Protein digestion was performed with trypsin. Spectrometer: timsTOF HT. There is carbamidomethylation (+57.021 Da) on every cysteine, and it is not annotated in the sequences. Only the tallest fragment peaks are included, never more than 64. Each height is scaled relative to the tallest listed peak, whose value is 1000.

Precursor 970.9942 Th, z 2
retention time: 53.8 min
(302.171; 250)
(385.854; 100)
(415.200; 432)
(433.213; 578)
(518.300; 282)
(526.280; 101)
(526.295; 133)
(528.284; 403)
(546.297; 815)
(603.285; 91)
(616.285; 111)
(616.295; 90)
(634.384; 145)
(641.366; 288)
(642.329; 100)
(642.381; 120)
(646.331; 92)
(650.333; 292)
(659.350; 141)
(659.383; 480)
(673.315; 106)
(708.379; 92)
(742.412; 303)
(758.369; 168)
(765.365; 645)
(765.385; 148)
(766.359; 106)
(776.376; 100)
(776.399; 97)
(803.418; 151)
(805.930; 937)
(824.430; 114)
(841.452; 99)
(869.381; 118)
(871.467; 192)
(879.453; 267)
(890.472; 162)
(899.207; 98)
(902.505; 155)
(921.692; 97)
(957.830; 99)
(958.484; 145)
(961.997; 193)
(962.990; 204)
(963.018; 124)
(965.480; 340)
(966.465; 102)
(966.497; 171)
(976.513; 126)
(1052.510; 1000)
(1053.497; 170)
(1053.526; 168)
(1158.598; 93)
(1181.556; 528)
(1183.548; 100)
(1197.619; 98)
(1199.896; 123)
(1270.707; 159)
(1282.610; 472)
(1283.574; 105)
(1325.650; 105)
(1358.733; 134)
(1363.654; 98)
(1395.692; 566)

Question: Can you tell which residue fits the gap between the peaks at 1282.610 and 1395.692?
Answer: Observed difference: 113.082. Matching residue: leucine or isoleucine (L/I). Residue mass: 113.084.

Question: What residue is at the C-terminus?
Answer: Lysine, written K.

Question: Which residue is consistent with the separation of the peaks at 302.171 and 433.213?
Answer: The two peaks differ by 131.042; this matches methionine (M), residue mass 131.040.

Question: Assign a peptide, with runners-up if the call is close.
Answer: SLTMILTESSIDSTDLSK (very high)

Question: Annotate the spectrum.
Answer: y6+ 650.333, y7+ +D 765.365, y9+ +SI 965.480, y10+ +S 1052.510, y11+ +E 1181.556, y12+ +T 1282.610, y13+ +L 1395.692, b3+ +SLT 302.171, b4+ +M 433.213, b5+ +I 546.297, b6+ +L 659.383, b9+ +TES 976.513, b4-H2O+ 415.200, b5-H2O+ 528.284, b6-H2O+ 641.366, b7-H2O+ 742.412, b8-H2O+ 871.467, b9-H2O+ 958.484, b11-H2O+ 1158.598, a5+ 518.300, precursor-H2O++ 961.997

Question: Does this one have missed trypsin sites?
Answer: None.